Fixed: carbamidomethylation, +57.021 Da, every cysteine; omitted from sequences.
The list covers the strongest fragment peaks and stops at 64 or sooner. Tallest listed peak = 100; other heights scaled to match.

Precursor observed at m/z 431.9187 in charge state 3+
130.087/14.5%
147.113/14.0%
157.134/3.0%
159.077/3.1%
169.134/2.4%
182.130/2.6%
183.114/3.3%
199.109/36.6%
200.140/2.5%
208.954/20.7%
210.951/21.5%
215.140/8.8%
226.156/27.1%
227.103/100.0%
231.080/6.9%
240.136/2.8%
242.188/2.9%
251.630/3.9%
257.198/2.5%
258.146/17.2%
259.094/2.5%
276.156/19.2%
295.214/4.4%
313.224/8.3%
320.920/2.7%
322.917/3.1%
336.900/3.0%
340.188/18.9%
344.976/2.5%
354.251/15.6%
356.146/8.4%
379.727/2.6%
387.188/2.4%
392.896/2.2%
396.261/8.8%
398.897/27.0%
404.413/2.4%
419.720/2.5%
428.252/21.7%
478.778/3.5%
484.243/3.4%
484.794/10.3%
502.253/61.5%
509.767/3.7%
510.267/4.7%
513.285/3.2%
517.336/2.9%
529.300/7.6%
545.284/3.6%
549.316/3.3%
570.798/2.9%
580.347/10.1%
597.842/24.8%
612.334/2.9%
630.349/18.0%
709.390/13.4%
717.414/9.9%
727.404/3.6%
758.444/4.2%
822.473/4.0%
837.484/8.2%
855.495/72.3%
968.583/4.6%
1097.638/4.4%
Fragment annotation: y1 +K 147.113, y2 +E 276.156, y4 +PE 502.253, y4(2+) 251.630, y5 +K 630.349, y6 +K 758.444, y6(2+) 379.727, y7 +P 855.495, y7(2+) 428.252, y8 +I 968.583, y8(2+) 484.794, y9(2+) +E 549.316, y10(2+) +P 597.842, y10(3+) 398.897, y1-17 130.087, y2-18 258.146, y3-18 387.188, y4-18 484.243, y5-18 612.334, y7-18 837.484, a2 169.134, internal PE-28 199.109, internal PK 226.156, internal PE 227.103, internal KK 257.198, internal EE 259.094, internal PEI 340.188, internal PKK 354.251, internal PEE 356.146, internal PKKPE 580.347, internal PKKPEE 709.390
Best hit: VPEIPKKPEEK, high, 99%
Modified residues: none | Error: +0.2 ppm | Backbone bonds with an ion: 9 of 10 | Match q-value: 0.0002 | From protein: Titin (Ttn, A2ASS6) | Residues: 10882-10892 | Protein's organism: Mus musculus | Stretches of unproven order: P8-E9

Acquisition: The sample originates from Mus musculus. Recorded for this sample: material: soleus muscle fiber sarcoplasm, laser-microdissected; extract: tryptic digest. The protein sample was treated with trypsin for digestion. The instrument used was Q Exactive.